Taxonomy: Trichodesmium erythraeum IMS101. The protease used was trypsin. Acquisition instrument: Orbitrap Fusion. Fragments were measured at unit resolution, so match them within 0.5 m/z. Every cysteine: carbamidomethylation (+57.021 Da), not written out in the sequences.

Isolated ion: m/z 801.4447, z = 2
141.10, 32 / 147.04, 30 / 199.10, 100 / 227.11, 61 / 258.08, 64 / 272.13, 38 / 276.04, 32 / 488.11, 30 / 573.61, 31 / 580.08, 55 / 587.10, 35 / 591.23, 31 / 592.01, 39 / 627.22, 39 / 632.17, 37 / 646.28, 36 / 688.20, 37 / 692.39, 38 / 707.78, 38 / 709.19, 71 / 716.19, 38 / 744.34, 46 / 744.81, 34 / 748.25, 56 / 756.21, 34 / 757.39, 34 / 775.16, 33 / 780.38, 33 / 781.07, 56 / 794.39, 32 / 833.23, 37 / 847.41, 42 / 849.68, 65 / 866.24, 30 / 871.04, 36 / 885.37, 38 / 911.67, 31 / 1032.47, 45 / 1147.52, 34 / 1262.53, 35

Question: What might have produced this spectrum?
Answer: {"ILLDDGKVEMLVEK": "confident"}

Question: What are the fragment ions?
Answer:
ion	m/z
y(1)+	147.04
a(2)+	199.10
b(2)+	227.11
y(2)+	276.04
y(4)+ or y(8)++	488.11
b(6)+	627.22
y(12)++	688.20
y(13)++	744.81
y(6)+	748.25
y(7)+	847.41
y(9)+	1032.47
y(10)+	1147.52
y(11)+	1262.53

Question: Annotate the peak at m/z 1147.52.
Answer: Assignment for m/z 1147.52: y(10)+, i.e. the last 10 residues (DGKVEMLVEK), charge 1+.